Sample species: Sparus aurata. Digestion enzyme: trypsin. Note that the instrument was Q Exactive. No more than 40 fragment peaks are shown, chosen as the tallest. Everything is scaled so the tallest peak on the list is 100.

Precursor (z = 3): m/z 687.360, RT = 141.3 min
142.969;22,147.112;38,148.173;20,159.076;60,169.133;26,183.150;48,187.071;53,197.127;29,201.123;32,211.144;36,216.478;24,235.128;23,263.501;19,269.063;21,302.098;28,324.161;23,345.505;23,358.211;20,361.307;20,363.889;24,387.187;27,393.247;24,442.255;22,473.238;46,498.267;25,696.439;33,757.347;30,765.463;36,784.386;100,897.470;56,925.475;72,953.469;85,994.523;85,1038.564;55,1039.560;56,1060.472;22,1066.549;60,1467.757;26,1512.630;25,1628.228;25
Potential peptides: {"GEDLADRPVIPLFDEFVK": "99%"}
Formula: C95H146N22O29
Theoretical neutral mass: 2059.0626 Da
Explained intensity: 58%
Cleavages seen: 9 of 17
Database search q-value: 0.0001
Source protein: Cytochrome P450 2J6-like (LOC115591998, A0A671VYH8)
Observed mass: 2059.058 Da
Residues the ladder does not order: G1-E2, L4-R7, P8-V9, F13-E15, F16-V17
Fragment matches:
147.112 y1+
393.247 y3+
197.127 y3++
784.386 y6+
897.470 y7+
994.523 y8+
187.071 b2+
302.098 b3+
757.347 b7+
953.469 b9+
1066.549 b10+
159.076 a2+
925.475 a9+
183.150 int. IP-CO
211.144 int. IP
358.211 int. PLF
473.238 int. PLFD